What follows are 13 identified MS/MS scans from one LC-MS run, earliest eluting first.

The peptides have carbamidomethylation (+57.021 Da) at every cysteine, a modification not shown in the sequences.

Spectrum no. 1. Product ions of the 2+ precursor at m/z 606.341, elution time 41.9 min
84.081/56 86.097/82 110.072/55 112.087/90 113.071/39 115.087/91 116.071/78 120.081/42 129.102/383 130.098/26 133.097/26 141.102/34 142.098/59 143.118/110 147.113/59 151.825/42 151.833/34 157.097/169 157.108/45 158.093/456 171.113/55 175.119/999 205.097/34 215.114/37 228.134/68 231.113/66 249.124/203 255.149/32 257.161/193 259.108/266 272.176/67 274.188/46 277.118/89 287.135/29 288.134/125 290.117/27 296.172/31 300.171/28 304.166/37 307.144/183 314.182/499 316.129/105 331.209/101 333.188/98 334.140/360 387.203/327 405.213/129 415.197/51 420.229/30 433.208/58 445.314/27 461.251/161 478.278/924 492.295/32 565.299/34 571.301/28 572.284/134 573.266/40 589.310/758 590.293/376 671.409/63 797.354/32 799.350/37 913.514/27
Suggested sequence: GLGAGANPEIGKK (90%)
PTMs: none
Chemical formula: C52H90N16O17
Backbone bonds with an ion: 6 of 12
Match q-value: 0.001
Order not shown by the fragments: G1-L2, G5-N7, P8-E9, I10-K12
What each peak is: 147.113 [y1] | 445.314 [y4] | 671.409 [y6] | 913.514 [y9] | 171.113 [b2] | 228.134 [b3] | 129.102 [y1-H2O] | 143.118 [a2] | 84.081 [immonium K-NH3] | 86.097 [immonium L/I]

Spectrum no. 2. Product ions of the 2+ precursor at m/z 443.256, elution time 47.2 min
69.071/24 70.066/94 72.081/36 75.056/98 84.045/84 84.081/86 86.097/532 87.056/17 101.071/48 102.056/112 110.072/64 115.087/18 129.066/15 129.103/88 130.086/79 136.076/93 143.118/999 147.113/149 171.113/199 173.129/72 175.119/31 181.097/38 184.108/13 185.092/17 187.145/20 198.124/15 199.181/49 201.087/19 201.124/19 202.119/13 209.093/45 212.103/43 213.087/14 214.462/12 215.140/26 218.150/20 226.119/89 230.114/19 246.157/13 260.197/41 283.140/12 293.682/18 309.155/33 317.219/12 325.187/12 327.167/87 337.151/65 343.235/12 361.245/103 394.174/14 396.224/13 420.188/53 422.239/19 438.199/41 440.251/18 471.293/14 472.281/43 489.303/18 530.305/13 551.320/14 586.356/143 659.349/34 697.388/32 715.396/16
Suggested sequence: GIEPQTLK (99%)
PTMs: none
Chemical formula: C39H68N10O13
Backbone bonds with an ion: 6 of 7
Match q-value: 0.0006
Taxon: Staphylococcus aureus
Order not shown by the fragments: G1-I2
What each peak is: 147.113 [y1] | 260.197 [y2] | 361.245 [y3] | 489.303 [y4] | 586.356 [y5] | 293.682 [y5^2] | 715.396 [y6] | 171.113 [b2] | 129.103 [y1-H2O] | 130.086 [y1-NH3] | 343.235 [y3-H2O] | 471.293 [y4-H2O] | 472.281 [y4-NH3] | 697.388 [y6-H2O] | 143.118 [a2] | 187.145 [internal TL-CO] | 198.124 [internal PQ-CO] | 202.119 [internal QT-CO] | 212.103 [internal QT-H2O] | 215.140 [internal TL] | 226.119 [internal PQ] | 230.114 [internal QT] | 309.155 [internal PQT-H2O] | 327.167 [internal PQT] | 440.251 [internal PQTL] | 70.066 [immonium P] | 84.045 [immonium E-H2O] | 84.081 [immonium K-NH3] | 86.097 [immonium L/I] | 101.071 [immonium Q] | 102.056 [immonium E]

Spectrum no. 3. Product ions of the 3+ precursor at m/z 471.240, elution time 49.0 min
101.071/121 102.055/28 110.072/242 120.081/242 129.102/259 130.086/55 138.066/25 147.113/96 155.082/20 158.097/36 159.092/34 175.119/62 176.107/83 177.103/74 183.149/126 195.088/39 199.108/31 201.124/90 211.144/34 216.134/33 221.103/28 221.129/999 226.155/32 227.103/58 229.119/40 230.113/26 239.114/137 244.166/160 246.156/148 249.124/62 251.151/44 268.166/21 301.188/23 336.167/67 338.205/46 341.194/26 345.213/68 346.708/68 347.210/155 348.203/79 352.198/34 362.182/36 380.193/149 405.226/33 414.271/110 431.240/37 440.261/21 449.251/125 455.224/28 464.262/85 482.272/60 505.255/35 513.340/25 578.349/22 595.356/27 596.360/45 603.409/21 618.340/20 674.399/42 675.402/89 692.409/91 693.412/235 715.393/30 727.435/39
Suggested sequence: VEVEEGSEIVGHK (90%)
PTMs: none
Chemical formula: C60H98N16O23
Backbone bonds with an ion: 5 of 12
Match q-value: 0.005
Order not shown by the fragments: V1-E2, E4-I9, G11-H12
What each peak is: 147.113 [y1] | 341.194 [y3] | 440.261 [y4] | 362.182 [y10^3] | 229.119 [b2] | 129.102 [y1-H2O] | 130.086 [y1-NH3] | 201.124 [a2] | 102.055 [immonium E] | 110.072 [immonium H]
Probable second peptide in the scan: TFPLHTPK, 2+, precursor 470.77. Ions: 244.166 [y2] | 249.124 [b2] | 345.213 [y3] | 482.272 [y4] | 595.356 [y5] | 692.409 [y6]

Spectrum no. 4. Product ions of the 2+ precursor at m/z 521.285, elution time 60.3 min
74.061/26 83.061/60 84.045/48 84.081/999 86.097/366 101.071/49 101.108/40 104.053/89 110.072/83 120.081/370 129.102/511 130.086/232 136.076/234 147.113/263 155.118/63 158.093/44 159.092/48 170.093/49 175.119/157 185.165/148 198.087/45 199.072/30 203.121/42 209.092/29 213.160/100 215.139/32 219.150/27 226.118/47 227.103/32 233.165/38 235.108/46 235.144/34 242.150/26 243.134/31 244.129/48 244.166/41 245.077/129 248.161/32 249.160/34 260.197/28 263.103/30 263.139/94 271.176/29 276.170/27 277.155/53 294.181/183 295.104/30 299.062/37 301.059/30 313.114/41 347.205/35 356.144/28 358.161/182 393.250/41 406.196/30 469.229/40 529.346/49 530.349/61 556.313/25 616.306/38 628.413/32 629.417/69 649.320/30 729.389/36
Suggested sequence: KDELYVFK (99%)
PTMs: none
Chemical formula: C50H76N10O14
Backbone bonds with an ion: 5 of 7
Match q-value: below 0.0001
Order not shown by the fragments: K1-D2, E3-L4
What each peak is: 147.113 [y1] | 294.181 [y2] | 393.250 [y3] | 556.313 [y4] | 244.129 [b2] | 649.320 [b5] | 129.102 [y1-H2O] | 130.086 [y1-NH3] | 276.170 [y2-H2O] | 277.155 [y2-NH3] | 226.118 [b2-H2O] | 227.103 [b2-NH3] | 356.144 [b3-NH3] | 469.229 [b4-NH3] | 101.108 [a1] | 358.161 [internal DEL] | 406.196 [internal ELY] | 84.045 [immonium E-H2O] | 84.081 [immonium K-NH3] | 86.097 [immonium L/I] | 120.081 [immonium F] | 136.076 [immonium Y]

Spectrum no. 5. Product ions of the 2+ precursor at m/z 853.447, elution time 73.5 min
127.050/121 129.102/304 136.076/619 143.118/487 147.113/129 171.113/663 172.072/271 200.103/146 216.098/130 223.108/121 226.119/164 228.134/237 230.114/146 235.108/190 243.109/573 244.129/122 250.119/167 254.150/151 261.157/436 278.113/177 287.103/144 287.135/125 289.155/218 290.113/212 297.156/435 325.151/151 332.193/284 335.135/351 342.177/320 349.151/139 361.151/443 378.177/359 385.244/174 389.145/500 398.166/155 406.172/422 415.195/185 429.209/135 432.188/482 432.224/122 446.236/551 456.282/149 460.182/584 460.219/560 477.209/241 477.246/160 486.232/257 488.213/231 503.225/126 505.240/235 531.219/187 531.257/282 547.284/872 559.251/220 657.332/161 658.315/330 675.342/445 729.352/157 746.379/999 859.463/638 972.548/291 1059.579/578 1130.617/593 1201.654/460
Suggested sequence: VAGNYAASLLAQTNANK (99%)
PTMs: none
Chemical formula: C73H120N22O25
Backbone bonds with an ion: 15 of 16
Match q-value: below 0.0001
Taxon: Staphylococcus aureus
Order not shown by the fragments: V1-A2
What each peak is: 147.113 [y1] | 261.157 [y2] | 332.193 [y3] | 446.236 [y4] | 547.284 [y5] | 675.342 [y6] | 746.379 [y7] | 859.463 [y8] | 972.548 [y9] | 1059.579 [y10] | 1130.617 [y11] | 1201.654 [y12] | 171.113 [b2] | 228.134 [b3] | 342.177 [b4] | 505.240 [b5] | 129.102 [y1-H2O] | 244.129 [y2-NH3] | 429.209 [y4-NH3] | 657.332 [y6-H2O] | 658.315 [y6-NH3] | 729.352 [y7-NH3] | 325.151 [b4-NH3] | 488.213 [b5-NH3] | 559.251 [b6-NH3] | 143.118 [a2] | 477.246 [a5] | 172.072 [internal GN] | 200.103 [internal AQ] | 216.098 [internal TN] | 230.114 [internal QT] | 235.108 [internal YA] | 243.109 [internal AGN] | 250.119 [internal NY-CO] | 278.113 [internal NY] | 287.135 [internal TNA] | 335.135 [internal GNY] | 349.151 [internal NYA] | 385.244 [internal ASLL] | 406.172 [internal AGNY] | 415.195 [internal AQTN] | 136.076 [immonium Y]

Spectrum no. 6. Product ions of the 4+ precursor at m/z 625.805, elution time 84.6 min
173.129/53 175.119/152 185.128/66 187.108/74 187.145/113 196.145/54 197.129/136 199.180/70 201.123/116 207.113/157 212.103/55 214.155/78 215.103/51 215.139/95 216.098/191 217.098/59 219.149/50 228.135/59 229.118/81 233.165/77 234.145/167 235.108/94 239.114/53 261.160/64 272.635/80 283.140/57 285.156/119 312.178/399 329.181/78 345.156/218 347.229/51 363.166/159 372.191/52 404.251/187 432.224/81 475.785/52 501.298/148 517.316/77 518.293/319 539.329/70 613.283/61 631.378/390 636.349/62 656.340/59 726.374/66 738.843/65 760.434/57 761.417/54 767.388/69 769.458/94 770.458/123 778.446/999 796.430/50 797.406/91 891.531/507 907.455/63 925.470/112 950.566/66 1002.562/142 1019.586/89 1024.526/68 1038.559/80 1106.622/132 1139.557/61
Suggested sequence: HTAPHVTLM(ox)DEIDVQALWDHR (99%)
PTMs: oxidation on M9
Chemical formula: C109H166N32O34S
Backbone bonds with an ion: 10 of 20
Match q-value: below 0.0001
Order not shown by the fragments: H1-T2, A3-H5, V6-I12, W18-D19
What each peak is: 175.119 [y1] | 312.178 [y2] | 613.283 [y4] | 726.374 [y5] | 797.406 [y6] | 925.470 [y7] | 1024.526 [y8] | 1139.557 [y9] | 239.114 [b2] | 272.635 [b5^2] | 738.843 [b13^2] | 907.455 [y7-H2O]

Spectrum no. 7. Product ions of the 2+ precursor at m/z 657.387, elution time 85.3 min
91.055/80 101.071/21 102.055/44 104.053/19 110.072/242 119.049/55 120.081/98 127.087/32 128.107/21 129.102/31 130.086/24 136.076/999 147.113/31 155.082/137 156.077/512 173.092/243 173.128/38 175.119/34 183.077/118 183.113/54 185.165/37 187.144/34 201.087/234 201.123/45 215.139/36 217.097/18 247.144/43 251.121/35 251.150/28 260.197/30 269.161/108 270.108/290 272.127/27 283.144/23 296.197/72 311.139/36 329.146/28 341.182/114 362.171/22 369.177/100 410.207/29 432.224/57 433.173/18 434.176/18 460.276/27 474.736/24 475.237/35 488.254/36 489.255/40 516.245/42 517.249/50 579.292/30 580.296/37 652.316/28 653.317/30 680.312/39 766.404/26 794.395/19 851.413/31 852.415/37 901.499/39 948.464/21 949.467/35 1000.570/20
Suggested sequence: VTLVAEQIAELK (90%)
PTMs: none
Chemical formula: C59H104N14O19
Backbone bonds with an ion: 6 of 11
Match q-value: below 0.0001
Order not shown by the fragments: V1-T2, A5-I8, A9-E10
What each peak is: 147.113 [y1] | 260.197 [y2] | 460.276 [y4] | 901.499 [y8] | 1000.570 [y9] | 201.123 [b2] | 129.102 [y1-H2O] | 130.086 [y1-NH3] | 183.113 [b2-H2O] | 296.197 [b3-H2O] | 173.128 [a2] | 101.071 [immonium Q] | 102.055 [immonium E]

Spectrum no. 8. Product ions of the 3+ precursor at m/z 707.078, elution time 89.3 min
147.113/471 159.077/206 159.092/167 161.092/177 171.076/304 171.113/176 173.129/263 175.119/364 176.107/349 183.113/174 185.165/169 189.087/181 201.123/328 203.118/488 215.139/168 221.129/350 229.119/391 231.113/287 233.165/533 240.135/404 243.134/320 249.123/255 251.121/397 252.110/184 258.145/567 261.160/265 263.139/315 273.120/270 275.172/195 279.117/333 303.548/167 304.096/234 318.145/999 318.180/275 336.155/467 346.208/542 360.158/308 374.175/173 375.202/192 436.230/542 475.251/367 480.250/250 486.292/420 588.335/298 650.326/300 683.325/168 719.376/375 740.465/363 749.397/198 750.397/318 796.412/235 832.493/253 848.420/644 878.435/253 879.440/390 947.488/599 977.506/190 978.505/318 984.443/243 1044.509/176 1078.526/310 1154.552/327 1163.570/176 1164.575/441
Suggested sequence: HNAFVNIHLIKPFLNTLK (90%)
PTMs: none
Chemical formula: C101H159N27O23
Backbone bonds with an ion: 5 of 17
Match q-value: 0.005
Taxon: Staphylococcus aureus
Order not shown by the fragments: H1-N2, A3-N6, H8-K11, P12-L17
What each peak is: 147.113 [y1] | 832.493 [y7] | 252.110 [b2] | 683.325 [b6] | 796.412 [b7]
Probable second peptide in the scan: STFMVEMLEAQK, 2+, precursor 707.34. Ions: 189.087 [b2] | 275.172 [y2] | 336.155 [b3] | 346.208 [y3] | 475.251 [y4] | 588.335 [y5] | 719.376 [y6] | 848.420 [y7] | 947.488 [y8] | 1078.526 [y9]

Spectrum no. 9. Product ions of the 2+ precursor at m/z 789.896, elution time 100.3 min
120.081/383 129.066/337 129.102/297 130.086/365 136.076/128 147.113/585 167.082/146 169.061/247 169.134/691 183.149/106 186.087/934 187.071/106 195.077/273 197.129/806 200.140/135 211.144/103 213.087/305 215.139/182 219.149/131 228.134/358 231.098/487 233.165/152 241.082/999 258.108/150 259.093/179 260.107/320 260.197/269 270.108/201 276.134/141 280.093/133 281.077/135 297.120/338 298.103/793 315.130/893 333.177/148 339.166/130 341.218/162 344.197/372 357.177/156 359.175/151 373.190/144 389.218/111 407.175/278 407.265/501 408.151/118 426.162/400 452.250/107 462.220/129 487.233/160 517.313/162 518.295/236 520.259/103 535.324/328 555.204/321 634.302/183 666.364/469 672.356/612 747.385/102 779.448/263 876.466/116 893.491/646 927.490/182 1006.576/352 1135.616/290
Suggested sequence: EEGQEINLMQFIK (99%)
PTMs: none
Chemical formula: C69H111N17O23S
Backbone bonds with an ion: 10 of 12
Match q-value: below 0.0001
Order not shown by the fragments: G3-Q4
What each peak is: 147.113 [y1] | 260.197 [y2] | 407.265 [y3] | 535.324 [y4] | 666.364 [y5] | 779.448 [y6] | 893.491 [y7] | 1006.576 [y8] | 1135.616 [y9] | 259.093 [b2] | 129.102 [y1-H2O] | 130.086 [y1-NH3] | 517.313 [y4-H2O] | 518.295 [y4-NH3] | 876.466 [y7-NH3] | 241.082 [b2-H2O] | 298.103 [b3-H2O] | 426.162 [b4-H2O] | 555.204 [b5-H2O] | 231.098 [a2] | 169.061 [internal EG-H2O] | 186.087 [internal GQ] | 187.071 [internal EG] | 200.140 [internal IN-CO] | 228.134 [internal IN] | 258.108 [internal QE] | 260.107 [internal MQ] | 276.134 [internal QF] | 297.120 [internal EGQ-H2O] | 315.130 [internal EGQ] | 339.166 [internal EIN-H2O] | 341.218 [internal INL] | 357.177 [internal EIN] | 359.175 [internal NLM] | 373.190 [internal LMQ] | 389.218 [internal QFI] | 407.175 [internal MQF] | 487.233 [internal NLMQ] | 520.259 [internal LMQF] | 120.081 [immonium F]

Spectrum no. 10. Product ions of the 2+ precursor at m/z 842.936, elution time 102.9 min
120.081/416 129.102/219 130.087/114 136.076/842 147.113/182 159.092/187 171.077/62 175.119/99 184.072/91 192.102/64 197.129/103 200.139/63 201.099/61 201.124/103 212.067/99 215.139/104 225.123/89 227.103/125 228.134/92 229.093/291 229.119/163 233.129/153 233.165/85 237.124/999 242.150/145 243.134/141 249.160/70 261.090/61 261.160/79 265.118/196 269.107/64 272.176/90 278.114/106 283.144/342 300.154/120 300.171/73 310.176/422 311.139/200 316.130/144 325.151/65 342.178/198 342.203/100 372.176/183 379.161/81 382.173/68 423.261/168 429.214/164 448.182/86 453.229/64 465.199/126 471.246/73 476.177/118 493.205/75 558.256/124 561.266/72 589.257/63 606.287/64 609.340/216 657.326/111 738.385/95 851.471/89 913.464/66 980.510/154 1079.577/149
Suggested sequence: TYNNLVELEWIYK (99%)
PTMs: none
Chemical formula: C80H117N17O23
Backbone bonds with an ion: 11 of 12
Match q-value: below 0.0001
Taxon: Staphylococcus aureus
Order not shown by the fragments: T1-Y2
What each peak is: 147.113 [y1] | 310.176 [y2] | 423.261 [y3] | 609.340 [y4] | 738.385 [y5] | 851.471 [y6] | 980.510 [y7] | 1079.577 [y8] | 265.118 [b2] | 379.161 [b3] | 493.205 [b4] | 606.287 [b5] | 129.102 [y1-H2O] | 130.087 [y1-NH3] | 476.177 [b4-NH3] | 589.257 [b5-NH3] | 237.124 [a2] | 200.139 [internal NL-CO] | 201.099 [internal NN-CO] | 201.124 [internal VE-CO] | 215.139 [internal EL-CO] | 225.123 [internal EL-H2O] | 228.134 [internal NL] | 229.093 [internal NN] | 229.119 [internal VE] | 243.134 [internal EL] | 272.176 [internal WI-CO] | 278.114 [internal YN] | 300.171 [internal WI] | 316.130 [internal EW] | 342.178 [internal NNL] | 342.203 [internal LVE] | 372.176 [internal ELE] | 429.214 [internal LEW] | 471.246 [internal VELE] | 558.256 [internal ELEW] | 136.076 [immonium Y] | 159.092 [immonium W]

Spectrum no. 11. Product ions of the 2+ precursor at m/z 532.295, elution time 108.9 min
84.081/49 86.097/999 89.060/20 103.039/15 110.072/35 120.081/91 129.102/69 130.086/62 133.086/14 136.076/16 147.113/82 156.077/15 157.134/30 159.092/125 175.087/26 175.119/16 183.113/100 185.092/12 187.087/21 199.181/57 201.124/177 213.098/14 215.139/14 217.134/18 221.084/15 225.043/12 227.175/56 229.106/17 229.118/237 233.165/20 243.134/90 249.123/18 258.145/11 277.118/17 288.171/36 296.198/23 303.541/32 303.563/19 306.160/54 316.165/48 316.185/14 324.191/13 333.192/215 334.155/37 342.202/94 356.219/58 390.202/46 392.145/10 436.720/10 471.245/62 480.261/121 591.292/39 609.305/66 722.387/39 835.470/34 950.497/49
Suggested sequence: IDLLEFWK (99%)
PTMs: none
Chemical formula: C53H78N10O13
Backbone bonds with an ion: 7 of 7
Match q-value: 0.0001
Taxon: Staphylococcus aureus
Order not shown by the fragments: none
What each peak is: 147.113 [y1] | 333.192 [y2] | 480.261 [y3] | 609.305 [y4] | 722.387 [y5] | 835.470 [y6] | 950.497 [y7] | 229.118 [b2] | 342.202 [b3] | 129.102 [y1-H2O] | 130.086 [y1-NH3] | 316.165 [y2-NH3] | 591.292 [y4-H2O] | 324.191 [b3-H2O] | 201.124 [a2] | 199.181 [internal LL-CO] | 215.139 [internal LE-CO] | 227.175 [internal LL] | 243.134 [internal LE] | 249.123 [internal EF-CO] | 277.118 [internal EF] | 306.160 [internal FW-CO] | 334.155 [internal FW] | 356.219 [internal LLE] | 390.202 [internal LEF] | 471.245 [internal DLLE] | 84.081 [immonium K-NH3] | 86.097 [immonium L/I] | 120.081 [immonium F] | 159.092 [immonium W]

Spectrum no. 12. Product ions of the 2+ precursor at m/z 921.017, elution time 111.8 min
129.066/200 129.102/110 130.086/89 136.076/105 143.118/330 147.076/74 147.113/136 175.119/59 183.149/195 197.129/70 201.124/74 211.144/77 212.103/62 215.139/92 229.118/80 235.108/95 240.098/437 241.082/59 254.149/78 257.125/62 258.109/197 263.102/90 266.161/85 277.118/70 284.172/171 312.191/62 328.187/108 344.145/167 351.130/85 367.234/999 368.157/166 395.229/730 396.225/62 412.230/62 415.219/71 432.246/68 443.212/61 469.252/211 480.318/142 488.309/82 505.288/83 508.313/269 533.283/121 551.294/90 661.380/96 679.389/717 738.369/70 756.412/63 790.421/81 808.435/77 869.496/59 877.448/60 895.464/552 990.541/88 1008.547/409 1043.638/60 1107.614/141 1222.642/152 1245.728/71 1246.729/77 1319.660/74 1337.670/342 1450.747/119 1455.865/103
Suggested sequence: EQQPITTTLELVDIIK (90%)
PTMs: none
Chemical formula: C82H141N19O28
Backbone bonds with an ion: 6 of 15
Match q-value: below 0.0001
Taxon: Staphylococcus aureus
Order not shown by the fragments: E1-Q2, P4-I5, T8-V12, D13-I15
What each peak is: 147.113 [y1] | 488.309 [y4] | 1043.638 [y9] | 1245.728 [y11] | 1455.865 [y13] | 258.109 [b2] | 129.102 [y1-H2O] | 130.086 [y1-NH3] | 240.098 [b2-H2O] | 241.082 [b2-NH3] | 368.157 [b3-H2O] | 1450.747 [b13-H2O] | 1246.729 [y11+i]

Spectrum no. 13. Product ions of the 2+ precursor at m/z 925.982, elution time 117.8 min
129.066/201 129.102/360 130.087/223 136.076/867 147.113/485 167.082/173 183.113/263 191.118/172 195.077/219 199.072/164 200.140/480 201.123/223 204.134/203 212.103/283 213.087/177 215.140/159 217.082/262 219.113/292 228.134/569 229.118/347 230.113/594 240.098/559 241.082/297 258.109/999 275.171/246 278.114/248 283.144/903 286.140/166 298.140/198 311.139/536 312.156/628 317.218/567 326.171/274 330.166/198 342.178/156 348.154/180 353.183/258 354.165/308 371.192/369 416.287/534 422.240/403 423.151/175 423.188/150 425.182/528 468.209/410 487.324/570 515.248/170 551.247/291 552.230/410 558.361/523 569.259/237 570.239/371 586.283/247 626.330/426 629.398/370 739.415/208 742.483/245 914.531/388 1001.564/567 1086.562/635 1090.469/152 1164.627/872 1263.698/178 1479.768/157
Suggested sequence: FYNINLPSYLGFFAGK (98%)
PTMs: none
Chemical formula: C92H127N19O22
Backbone bonds with an ion: 9 of 15
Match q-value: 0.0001
Taxon: Staphylococcus aureus
Order not shown by the fragments: F1-Y2, I4-L6, P7-Y9, G11-F12
What each peak is: 147.113 [y1] | 204.134 [y2] | 275.171 [y3] | 422.240 [y4] | 626.330 [y6] | 739.415 [y7] | 1086.562 [y10] | 311.139 [b2] | 425.182 [b3] | 129.102 [y1-H2O] | 130.087 [y1-NH3] | 283.144 [a2] | 342.178 [internal NIN] | 348.154 [internal PSY] | 136.076 [immonium Y]
Probable second peptide in the scan: QEIDTVYSGDIAAAVGLK, 2+, precursor 925.48. Ions: 258.109 [b2] | 317.218 [y3] | 371.192 [b3] | 416.287 [y4] | 487.324 [y5] | 558.361 [y6] | 629.398 [y7] | 742.483 [y8] | 914.531 [y10] | 1001.564 [y11] | 1164.627 [y12] | 1263.698 [y13] | 1479.768 [y15]

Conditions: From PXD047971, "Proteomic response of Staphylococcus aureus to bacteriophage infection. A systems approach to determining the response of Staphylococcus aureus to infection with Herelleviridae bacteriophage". The origin of the sample is Staphylococcus aureus. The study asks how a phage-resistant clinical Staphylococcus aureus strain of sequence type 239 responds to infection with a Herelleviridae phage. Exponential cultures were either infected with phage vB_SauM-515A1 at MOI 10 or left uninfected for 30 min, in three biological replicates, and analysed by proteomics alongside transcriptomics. Sample details: strain: SA191REV (sequence type 239); material: cells; medium: LB. The protease here was trypsin. Mass spectrometer: Q Exactive HF.